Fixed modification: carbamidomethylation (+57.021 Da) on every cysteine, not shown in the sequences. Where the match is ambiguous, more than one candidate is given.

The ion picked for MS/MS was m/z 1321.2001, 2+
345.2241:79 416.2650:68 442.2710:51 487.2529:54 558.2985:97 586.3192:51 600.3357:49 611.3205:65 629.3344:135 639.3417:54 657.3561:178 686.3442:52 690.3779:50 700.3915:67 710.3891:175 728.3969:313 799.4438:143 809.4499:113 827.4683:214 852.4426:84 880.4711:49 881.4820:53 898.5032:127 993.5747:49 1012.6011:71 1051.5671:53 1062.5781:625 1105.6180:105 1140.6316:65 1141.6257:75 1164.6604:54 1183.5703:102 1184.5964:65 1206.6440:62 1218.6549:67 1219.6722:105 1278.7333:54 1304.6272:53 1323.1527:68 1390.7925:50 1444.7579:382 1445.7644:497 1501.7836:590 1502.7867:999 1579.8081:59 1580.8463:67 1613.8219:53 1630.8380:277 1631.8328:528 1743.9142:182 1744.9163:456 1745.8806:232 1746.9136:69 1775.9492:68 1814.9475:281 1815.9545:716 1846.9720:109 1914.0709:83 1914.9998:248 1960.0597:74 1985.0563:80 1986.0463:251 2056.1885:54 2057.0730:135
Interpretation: VAGASSLAAVALEGPEGVPLYCLAVAR
Probability: 0.99
Not ruled out: none
Modifications: only the fixed ones; Theoretical neutral mass: 2640.3945 Da; Mass error: -3.4 ppm; Explained intensity: 59%; Bonds covered: 13 of 26; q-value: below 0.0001; Protein match: Peptidase family M22, nonpeptidase-like protein (MXAN_2559, Q1D995); Location: 104-130; Stretches of unproven order: V1-L7, P15-E16, G17-V18, P19-L20, Y21-L23, V25-R27
Annotated peaks: {"y3": 345.2241, "y4": 416.2650, "b7": 586.3192, "b8-H2O": 639.3417, "b8": 657.3561, "b9-H2O": 710.3891, "b9": 728.3969, "b10-H2O": 809.4499, "b10": 827.4683, "y7": 852.4426, "b11": 898.5032, "b12-H2O": 993.5747, "y9": 1062.5781, "b13": 1140.6316, "b13 iso1": 1141.6257, "y11": 1218.6549, "y13": 1444.7579, "y13 iso1": 1445.7644, "y14": 1501.7836, "y14 iso1": 1502.7867, "y15-NH3": 1613.8219, "y15": 1630.8380, "y15 iso1": 1631.8328, "y16": 1743.9142, "y17": 1814.9475, "y19": 1985.0563}

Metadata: The sample under study is from Myxococcus xanthus DK 1622. Experimental condition: strain: DK1622 background; material: cells. Digestion enzyme: trypsin. Instrument: Orbitrap Exploris 480, HCD.